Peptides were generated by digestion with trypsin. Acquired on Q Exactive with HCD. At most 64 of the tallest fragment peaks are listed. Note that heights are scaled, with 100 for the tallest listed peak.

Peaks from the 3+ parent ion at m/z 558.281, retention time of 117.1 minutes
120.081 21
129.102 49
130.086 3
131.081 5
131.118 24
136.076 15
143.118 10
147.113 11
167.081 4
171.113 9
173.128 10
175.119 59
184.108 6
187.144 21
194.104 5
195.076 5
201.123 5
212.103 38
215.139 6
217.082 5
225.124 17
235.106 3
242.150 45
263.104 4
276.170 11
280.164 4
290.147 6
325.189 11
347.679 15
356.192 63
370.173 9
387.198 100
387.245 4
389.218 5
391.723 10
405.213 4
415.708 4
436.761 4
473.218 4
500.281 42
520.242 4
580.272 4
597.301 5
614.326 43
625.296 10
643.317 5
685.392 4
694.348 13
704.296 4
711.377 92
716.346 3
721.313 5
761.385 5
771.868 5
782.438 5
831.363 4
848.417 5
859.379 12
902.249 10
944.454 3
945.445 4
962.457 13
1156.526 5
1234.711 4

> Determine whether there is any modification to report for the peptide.
No modification to report.

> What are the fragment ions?
y1 (175.119), y2 (290.147), y3 (387.198), y3^2 (194.104), y4 (500.281), y5 (614.326), y6 (711.377), y6^2 (356.192), y10 (1156.526), y12^2 (716.346), b2 (242.150), b3 (389.218), b6 (761.385), b7 (848.417), b8 (962.457), y3-NH3 (370.173), y5-NH3 (597.301), y6-NH3 (694.348), y6-NH3^2 (347.679), y13-NH3^2 (771.868), b2-NH3 (225.124), b7-H2O^2 (415.708), b8-H2O (944.454), b8-NH3^2 (473.218), internal-NP-CO (184.108), internal-NP (212.103), internal-FK (276.170), internal-PNL (325.189), internal-FKE (405.213), internal-FKED (520.242), Imm-F (120.081)

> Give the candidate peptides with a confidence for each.
IQFKEDSNPNLPDR, 99%

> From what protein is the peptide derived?
K Homology domain-containing protein (TRIADDRAFT_53440, B3RP85, Trichoplax adhaerens), residues 324 to 337.

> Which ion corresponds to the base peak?
That peak, m/z 387.198, is y3: the last 3 residues (PDR), charge 1+.